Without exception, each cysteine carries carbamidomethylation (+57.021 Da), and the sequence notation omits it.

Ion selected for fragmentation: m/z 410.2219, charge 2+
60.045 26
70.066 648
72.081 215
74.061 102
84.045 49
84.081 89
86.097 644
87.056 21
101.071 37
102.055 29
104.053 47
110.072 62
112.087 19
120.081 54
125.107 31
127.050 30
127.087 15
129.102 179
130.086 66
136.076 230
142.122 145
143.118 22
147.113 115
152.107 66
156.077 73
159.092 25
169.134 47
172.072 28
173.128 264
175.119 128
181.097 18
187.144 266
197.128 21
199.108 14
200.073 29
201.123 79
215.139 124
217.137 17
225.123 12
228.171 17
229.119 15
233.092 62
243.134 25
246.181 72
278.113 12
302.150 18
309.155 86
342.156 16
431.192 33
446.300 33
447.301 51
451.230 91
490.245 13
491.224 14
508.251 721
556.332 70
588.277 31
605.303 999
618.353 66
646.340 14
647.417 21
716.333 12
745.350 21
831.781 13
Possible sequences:
#1 LTPGFER, 0.95
Molecular formula: C37H58N10O11; Calculated monoisotopic mass: 818.4287 Da; Error: +0.7 ppm; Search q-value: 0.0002; From protein: DUF5736 domain-containing protein (A0A3Q0KQF3); Organism: Schistosoma mansoni; Measured neutral mass: 818.429 Da; Stretches of unproven order: L1-T2, F5-E6
Identified fragments: imm(P) = 70.066, imm(T) = 74.061, imm(E-18) = 84.045, imm(L/I) = 86.097, imm(E) = 102.055, imm(R-17) = 112.087, imm(F) = 120.081, y1 = 175.119, int TP-18 = 181.097, a2 = 187.144, b2-18 = 197.128, int TP = 199.108, b2 = 215.139, int PGF = 302.150, int PGFE = 431.192, y3 = 451.230, y4-18 = 490.245, y4-17 = 491.224, y4 = 508.251, y5-17 = 588.277, y5 = 605.303

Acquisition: The biological material was derived from Schistosoma mansoni. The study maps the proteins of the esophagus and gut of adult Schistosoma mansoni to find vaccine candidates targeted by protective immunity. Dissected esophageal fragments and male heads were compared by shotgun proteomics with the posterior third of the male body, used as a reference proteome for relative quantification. The sample: material: esophageal fragment; time: adult, 45 days after mouse infection. Protein digestion was performed with trypsin.